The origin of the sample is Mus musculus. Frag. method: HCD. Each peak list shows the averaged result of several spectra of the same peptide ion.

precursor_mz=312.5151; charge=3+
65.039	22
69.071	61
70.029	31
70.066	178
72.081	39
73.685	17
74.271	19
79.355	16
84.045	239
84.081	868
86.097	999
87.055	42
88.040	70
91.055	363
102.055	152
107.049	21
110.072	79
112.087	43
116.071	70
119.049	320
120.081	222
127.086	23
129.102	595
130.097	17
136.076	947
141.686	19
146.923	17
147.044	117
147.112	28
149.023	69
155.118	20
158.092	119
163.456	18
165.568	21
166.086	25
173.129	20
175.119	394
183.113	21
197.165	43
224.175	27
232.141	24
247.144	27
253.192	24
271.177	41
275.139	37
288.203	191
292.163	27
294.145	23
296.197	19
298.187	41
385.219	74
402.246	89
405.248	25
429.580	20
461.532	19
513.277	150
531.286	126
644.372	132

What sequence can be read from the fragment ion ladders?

Precursor (3+) at m/z 312.5151: neutral mass 934.523 Da.

The y ions, taken from the C-terminus, build up from water plus a proton (19.018):
y1 175.119: +156.101 = R
y2 288.203: +113.084 = L/I
y3 402.246: +114.043 = N
y4 531.286: +129.040 = E
y5 644.372: +113.086 = L/I
Whole peptide (MH+) minus the last y ion: 291.16 = perhaps K + Y (order unknown)

b ions in order from the N-terminus, measured from a proton (1.007):
b2 292.163: +291.156 = perhaps K + Y (order unknown)
b3 405.248: +113.085 = L/I

Sequence with mass gaps: [gap 291.156]LENLR. L is written for L/I.

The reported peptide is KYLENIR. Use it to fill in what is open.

291.156: KY, 291.158 by calculation
Its calculated mass is 934.524 Da, and the precursor gives 934.523.

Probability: 0.90
Other contenders: YKIENIR (0.10)
Fragment matches, taking the likeliest candidate: {"imm(E-H2O)": 84.045, "imm(K-NH3)": 84.081, "imm(L/I)": 86.097, "imm(N)": 87.055, "imm(E)": 102.055, "imm(R-NH3)": 112.087, "imm(Y)": 136.076, "y1-NH3+": 158.092, "y1+": 175.119, "y2-NH3+": 271.177, "b2-NH3+": 275.139, "y2+": 288.203, "b2+": 292.163, "y3-NH3+": 385.219, "y3+": 402.246, "b3+": 405.248, "y4-H2O+": 513.277, "y4+": 531.286, "y5+": 644.372}